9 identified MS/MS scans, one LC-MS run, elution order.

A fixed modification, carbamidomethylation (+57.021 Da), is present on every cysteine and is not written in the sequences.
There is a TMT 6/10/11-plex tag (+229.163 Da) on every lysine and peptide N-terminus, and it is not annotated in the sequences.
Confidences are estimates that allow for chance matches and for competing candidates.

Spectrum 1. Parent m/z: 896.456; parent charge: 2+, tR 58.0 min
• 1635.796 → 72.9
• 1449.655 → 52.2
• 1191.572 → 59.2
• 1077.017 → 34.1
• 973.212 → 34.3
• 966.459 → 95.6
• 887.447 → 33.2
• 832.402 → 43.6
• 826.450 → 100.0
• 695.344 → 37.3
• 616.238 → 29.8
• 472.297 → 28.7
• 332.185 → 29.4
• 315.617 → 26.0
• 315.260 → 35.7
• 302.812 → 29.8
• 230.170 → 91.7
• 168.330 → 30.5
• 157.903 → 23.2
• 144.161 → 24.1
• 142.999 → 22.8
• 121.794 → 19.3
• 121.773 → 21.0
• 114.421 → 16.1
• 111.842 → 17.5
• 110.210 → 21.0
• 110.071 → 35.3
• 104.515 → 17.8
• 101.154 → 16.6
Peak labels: 826.450 [y_7]; 1191.572 [y_10 +SYD]; 1449.655 [y_12 +EE]; 472.297 [b_2 +LE]; 966.459 [b_6]; 315.260 [a_1]; 887.447 [p-18^2]; 110.071 [imm(H)]; 230.170 [cleaved tag]
Candidates:
1. LEESYDLNSHLSR - 0.90
Theoretical neutral mass: 1790.9002 Da; Backbone bonds with an ion: 4 of 12; Observed mass: 1790.897 Da; Stretches of unproven order: S4-D6, L7-R13

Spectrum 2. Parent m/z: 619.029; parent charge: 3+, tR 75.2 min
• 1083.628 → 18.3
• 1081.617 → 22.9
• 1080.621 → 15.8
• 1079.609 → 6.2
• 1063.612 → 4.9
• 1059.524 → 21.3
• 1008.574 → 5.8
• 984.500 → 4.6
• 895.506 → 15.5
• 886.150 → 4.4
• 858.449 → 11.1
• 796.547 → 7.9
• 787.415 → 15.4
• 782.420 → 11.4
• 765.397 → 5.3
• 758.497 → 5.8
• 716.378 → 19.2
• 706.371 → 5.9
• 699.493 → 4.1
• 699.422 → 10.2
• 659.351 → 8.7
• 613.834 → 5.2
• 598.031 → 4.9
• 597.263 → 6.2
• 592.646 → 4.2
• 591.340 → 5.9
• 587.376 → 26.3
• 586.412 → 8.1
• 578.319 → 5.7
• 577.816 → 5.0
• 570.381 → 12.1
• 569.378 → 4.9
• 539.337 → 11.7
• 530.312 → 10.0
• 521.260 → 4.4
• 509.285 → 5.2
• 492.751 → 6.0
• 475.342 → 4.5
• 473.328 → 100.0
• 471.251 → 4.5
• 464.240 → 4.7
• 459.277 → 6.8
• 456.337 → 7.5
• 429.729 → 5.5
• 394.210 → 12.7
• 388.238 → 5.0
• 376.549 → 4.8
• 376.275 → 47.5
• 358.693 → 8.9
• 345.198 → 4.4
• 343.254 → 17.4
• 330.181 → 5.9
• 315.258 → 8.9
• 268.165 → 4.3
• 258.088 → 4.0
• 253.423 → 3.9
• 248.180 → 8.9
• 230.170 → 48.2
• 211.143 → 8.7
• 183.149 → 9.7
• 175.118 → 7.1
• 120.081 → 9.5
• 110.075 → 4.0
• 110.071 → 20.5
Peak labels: 376.275 [y_1 +K]; 473.328 [y_2 +P]; 586.412 [y_3 +L]; 699.493 [y_4 +L]; 796.547 [y_5 +P]; 388.238 [b_2 +SA]; 459.277 [b_3 +A]; 530.312 [b_4 +A]; 659.351 [b_5 +E]; 716.378 [b_6 +G]; 787.415 [b_7 +A]; 858.449 [b_8 +A]; 1059.524 [b_11 +SGG]; 569.378 [y_3-17]; 984.500 [b_10-18]; 268.165 [internal GPL]; 230.170 [cleaved tag]
Candidates:
1. SAAAEGAASGGPLLPK - 0.99
Theoretical neutral mass: 1854.0617 Da; Backbone bonds with an ion: 12 of 15; Observed mass: 1854.065 Da; Stretches of unproven order: S1-A2, S9-G11

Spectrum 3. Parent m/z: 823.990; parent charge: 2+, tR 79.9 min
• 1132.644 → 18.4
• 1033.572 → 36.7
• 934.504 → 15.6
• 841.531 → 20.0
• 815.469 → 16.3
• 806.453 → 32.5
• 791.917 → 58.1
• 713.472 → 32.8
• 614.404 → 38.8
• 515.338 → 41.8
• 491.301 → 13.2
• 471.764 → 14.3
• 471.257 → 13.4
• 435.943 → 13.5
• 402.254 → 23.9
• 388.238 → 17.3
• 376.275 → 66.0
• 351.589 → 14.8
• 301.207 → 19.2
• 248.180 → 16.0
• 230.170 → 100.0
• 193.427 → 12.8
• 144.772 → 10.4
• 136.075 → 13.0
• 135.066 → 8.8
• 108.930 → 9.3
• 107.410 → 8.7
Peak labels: 376.275 [y_1 +K]; 491.301 [y_2 +D]; 934.504 [y_6]; 1033.572 [y_7 +V]; 1132.644 [y_8 +V]; 301.207 [b_1 +A]; 402.254 [b_2 +T]; 515.338 [b_3 +L]; 614.404 [b_4 +V]; 713.472 [b_5 +V]; 841.531 [b_6 +Q]; 815.469 [p-17^2]; 230.170 [cleaved tag]
Candidates:
1. ATLVVQSEVDK - 0.99
Theoretical neutral mass: 1645.9656 Da; Backbone bonds with an ion: 8 of 10; Observed mass: 1645.965 Da; Stretches of unproven order: S7-V9

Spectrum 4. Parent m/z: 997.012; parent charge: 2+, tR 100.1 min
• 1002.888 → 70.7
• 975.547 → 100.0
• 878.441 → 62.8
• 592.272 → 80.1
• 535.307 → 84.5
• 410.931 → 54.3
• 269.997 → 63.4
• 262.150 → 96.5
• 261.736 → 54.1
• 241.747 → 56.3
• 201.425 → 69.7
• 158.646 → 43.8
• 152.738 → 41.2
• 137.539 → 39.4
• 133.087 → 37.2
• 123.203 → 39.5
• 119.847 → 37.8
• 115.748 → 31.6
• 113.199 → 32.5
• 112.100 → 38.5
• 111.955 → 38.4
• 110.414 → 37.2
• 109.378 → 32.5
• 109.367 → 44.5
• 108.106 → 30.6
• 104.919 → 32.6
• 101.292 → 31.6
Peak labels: 262.150 [y_2 +SR]; 592.272 [y_5 +NTD]; 535.307 [b_3 +FSA]; 975.547 [b_7]
Candidates:
1. FSALQQAVPTENTDSR - 0.90
Theoretical neutral mass: 1992.0115 Da; Backbone bonds with an ion: 4 of 15; Observed mass: 1992.009 Da; Stretches of unproven order: F1-A3, L4-A7, V8-E11, N12-D14, S15-R16

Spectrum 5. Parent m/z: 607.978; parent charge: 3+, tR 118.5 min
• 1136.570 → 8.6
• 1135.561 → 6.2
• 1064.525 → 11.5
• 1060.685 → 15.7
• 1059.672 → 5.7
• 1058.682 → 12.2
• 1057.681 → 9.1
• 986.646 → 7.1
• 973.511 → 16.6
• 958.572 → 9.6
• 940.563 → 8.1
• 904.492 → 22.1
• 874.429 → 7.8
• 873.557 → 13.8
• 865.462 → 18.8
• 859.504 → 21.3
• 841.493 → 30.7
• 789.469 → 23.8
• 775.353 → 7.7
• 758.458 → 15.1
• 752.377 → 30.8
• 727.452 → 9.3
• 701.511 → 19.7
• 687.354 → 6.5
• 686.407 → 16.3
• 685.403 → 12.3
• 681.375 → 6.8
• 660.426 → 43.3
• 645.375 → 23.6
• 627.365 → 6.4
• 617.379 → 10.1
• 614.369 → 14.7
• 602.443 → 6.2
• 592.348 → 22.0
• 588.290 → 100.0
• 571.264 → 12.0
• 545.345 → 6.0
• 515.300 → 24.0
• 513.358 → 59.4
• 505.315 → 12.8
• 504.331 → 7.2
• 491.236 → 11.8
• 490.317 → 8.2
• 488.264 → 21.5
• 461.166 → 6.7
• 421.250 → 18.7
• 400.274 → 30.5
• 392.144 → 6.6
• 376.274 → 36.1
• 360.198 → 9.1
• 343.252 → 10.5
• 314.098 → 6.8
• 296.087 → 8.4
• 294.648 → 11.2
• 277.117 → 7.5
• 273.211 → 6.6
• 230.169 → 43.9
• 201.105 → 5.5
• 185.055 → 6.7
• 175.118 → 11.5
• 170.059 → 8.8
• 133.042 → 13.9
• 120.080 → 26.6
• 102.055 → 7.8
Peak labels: 175.118 [y_1 +R]; 360.198 [y_3 +AN]; 491.236 [y_4 +M]; 588.290 [y_5 +P]; 294.648 [y_5^2]; 687.354 [y_6 +V]; 400.274 [b_2 +AV]; 513.358 [b_3 +I]; 660.426 [b_4 +F]; 789.469 [b_5 +E]; 904.492 [b_6 +D]; 1064.525 [b_7 +C]; 1135.561 [b_8 +A]; 571.264 [y_5-17]; 273.211 [a_1]; 277.117 [internal FE]; 392.144 [internal FED]; 102.055 [imm(E)]; 120.080 [imm(F)]; 133.042 [imm(C(cam))]; 230.169 [cleaved tag]; 1136.570 [b_8 iso1]
Candidates:
1. AVIFEDCAVPMANR - 0.99
Theoretical neutral mass: 1820.9116 Da; Backbone bonds with an ion: 11 of 13; Observed mass: 1820.912 Da; Stretches of unproven order: A1-V2, A12-N13

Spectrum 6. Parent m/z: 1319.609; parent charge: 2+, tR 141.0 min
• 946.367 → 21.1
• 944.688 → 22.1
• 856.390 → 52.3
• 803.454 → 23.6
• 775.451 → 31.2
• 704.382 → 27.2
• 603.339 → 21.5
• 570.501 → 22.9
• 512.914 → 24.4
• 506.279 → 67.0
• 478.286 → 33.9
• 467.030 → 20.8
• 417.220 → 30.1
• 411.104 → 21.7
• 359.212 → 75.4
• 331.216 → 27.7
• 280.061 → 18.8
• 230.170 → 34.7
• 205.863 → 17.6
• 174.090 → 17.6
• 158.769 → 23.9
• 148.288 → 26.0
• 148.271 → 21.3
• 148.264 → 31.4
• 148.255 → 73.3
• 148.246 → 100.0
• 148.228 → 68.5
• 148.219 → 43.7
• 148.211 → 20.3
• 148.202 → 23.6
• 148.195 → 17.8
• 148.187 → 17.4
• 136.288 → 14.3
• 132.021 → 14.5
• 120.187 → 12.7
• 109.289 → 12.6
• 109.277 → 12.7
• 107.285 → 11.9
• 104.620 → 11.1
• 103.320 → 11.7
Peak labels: 417.220 [y_4]; 856.390 [y_7 +FYE]; 359.212 [b_1 +E]; 506.279 [b_2 +F]; 603.339 [b_3 +P]; 704.382 [b_4 +T]; 803.454 [b_5 +V]; 331.216 [a_1]; 478.286 [a_2]; 775.451 [a_5]; 230.170 [cleaved tag]
Candidates:
1. EFPTVLGNTMCTSDFYEGQGR - 0.90
Theoretical neutral mass: 2637.2042 Da; Backbone bonds with an ion: 7 of 20; Observed mass: 2637.203 Da; Stretches of unproven order: L6-D14, F15-E17, G18-R21

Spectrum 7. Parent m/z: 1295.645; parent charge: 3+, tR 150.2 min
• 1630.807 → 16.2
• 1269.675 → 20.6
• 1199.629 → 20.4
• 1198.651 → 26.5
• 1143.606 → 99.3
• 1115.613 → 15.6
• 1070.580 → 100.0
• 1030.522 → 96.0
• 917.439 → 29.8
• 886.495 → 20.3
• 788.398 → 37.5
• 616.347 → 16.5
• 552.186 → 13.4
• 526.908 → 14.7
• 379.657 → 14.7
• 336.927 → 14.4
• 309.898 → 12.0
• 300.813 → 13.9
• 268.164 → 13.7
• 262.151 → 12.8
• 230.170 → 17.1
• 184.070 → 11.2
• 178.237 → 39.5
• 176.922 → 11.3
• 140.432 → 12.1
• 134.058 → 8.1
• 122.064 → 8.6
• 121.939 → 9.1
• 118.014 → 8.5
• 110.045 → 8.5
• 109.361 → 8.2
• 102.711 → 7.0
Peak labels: 262.151 [y_2 +SR]; 886.495 [y_8]; 1070.580 [y_10 +PS]; 1269.675 [y_13 +AGA]; 616.347 [b_4]; 788.398 [b_6 +GD]; 917.439 [b_7 +E]; 1030.522 [b_8 +L]; 1143.606 [b_9 +L]; 1115.613 [a_9]; 268.164 [internal PLG]; 230.170 [cleaved tag]
Candidates:
1. EGSLGDELLPLGYAEPEQQEGSSAGAPSPTLELASR - 0.90
Theoretical neutral mass: 3883.9166 Da; Backbone bonds with an ion: 9 of 35; Observed mass: 3883.913 Da; Stretches of unproven order: E1-L4, G5-D6, P10-S23, A24-A26, P27-S28, P29-A34, S35-R36

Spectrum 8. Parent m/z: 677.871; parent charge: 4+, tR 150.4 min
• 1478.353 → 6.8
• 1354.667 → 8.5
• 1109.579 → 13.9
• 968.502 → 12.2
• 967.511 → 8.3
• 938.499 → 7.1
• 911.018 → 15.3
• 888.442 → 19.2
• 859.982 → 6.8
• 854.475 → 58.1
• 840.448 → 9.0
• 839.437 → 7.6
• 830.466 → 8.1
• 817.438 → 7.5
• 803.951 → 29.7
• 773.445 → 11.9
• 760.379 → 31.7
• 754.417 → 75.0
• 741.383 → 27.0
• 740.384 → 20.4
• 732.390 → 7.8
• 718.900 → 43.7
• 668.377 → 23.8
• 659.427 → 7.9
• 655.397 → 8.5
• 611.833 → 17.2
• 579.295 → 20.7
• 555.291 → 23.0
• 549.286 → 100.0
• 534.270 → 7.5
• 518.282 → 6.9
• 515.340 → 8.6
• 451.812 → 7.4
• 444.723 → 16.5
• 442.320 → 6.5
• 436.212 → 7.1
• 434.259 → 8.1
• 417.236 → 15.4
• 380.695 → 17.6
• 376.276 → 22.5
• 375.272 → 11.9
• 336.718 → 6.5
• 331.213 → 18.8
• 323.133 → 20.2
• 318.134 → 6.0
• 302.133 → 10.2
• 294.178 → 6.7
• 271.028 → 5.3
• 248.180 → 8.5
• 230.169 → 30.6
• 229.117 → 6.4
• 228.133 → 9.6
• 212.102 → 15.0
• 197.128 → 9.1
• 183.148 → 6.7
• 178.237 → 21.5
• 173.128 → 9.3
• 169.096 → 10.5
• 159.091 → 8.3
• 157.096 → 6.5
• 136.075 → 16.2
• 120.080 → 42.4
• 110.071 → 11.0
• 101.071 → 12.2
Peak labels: 376.276 [y_1 +K]; 331.213 [y_3^2 +RE]; 417.236 [y_5^2 +GD]; 1109.579 [y_7 +FE]; 555.291 [y_7^2]; 611.833 [y_8^2 +L]; 668.377 [y_9^2 +L]; 718.900 [y_10^2 +T]; 754.417 [y_11^2 +A]; 803.951 [y_12^2 +V]; 854.475 [y_13^2 +T]; 911.018 [y_14^2 +L]; 434.259 [b_2 +GF]; 549.286 [b_3 +D]; 760.379 [b_5 +PN]; 888.442 [b_6 +Q]; 732.390 [a_5]; 212.102 [internal PN]; 101.071 [imm(Q)]; 120.080 [imm(F)]; 230.169 [cleaved tag]
Candidates:
1. GFDPNQLTVATLLFEGDREK - 0.99
Theoretical neutral mass: 2707.4587 Da; Backbone bonds with an ion: 14 of 19; Observed mass: 2707.455 Da; Stretches of unproven order: G1-F2, P4-N5, F14-E15, G16-D17, R18-E19

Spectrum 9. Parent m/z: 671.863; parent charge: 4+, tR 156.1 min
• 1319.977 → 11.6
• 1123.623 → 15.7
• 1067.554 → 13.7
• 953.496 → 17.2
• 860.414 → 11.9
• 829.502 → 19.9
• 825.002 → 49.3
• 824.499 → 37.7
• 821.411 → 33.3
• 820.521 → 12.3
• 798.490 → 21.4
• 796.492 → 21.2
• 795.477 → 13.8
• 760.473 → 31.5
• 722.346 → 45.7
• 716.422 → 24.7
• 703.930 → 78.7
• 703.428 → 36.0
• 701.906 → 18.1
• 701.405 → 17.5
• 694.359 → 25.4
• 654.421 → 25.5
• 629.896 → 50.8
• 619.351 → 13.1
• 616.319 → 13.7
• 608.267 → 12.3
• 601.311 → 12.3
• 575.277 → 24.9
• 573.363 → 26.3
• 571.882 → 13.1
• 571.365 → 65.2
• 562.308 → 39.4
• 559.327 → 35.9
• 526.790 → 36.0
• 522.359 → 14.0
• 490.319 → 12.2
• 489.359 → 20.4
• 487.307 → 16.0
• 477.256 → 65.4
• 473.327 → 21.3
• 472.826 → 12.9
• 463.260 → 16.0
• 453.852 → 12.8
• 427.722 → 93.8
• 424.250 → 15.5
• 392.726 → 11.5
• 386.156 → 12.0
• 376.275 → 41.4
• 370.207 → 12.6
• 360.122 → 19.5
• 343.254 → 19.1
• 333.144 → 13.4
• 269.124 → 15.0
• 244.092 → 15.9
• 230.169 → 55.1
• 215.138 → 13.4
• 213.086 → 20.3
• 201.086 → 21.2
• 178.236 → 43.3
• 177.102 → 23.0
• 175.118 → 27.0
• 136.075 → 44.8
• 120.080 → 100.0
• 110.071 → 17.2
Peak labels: 175.118 [y_1 +R]; 575.277 [y_5]; 722.346 [y_6 +F]; 821.411 [y_7 +V]; 424.250 [b_2 +GH]; 370.207 [b_5^2 +MLA]; 427.722 [b_6^2 +D]; 953.496 [b_7 +V]; 477.256 [b_7^2]; 526.790 [b_8^2 +V]; 562.308 [b_9^2 +A]; 110.071 [imm(H)]; 120.080 [imm(F)]; 230.169 [cleaved tag]
Candidates:
1. GHMLADVVAIIGTQDIVFGEVDR - 0.99
Theoretical neutral mass: 2683.4206 Da; Backbone bonds with an ion: 10 of 22; Observed mass: 2683.423 Da; Stretches of unproven order: G1-H2, M3-A5, I10-I16, G19-D22

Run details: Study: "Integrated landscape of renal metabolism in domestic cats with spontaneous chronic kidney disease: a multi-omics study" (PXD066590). Source organism: Felis catus. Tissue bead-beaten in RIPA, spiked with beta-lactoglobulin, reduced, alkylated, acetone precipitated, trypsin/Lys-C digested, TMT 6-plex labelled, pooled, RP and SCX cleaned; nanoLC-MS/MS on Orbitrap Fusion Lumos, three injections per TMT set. Experimental condition: material: kidney cortex. Peptides were produced with trypsin as the protease. What were the spectra measured on? Orbitrap Fusion Lumos.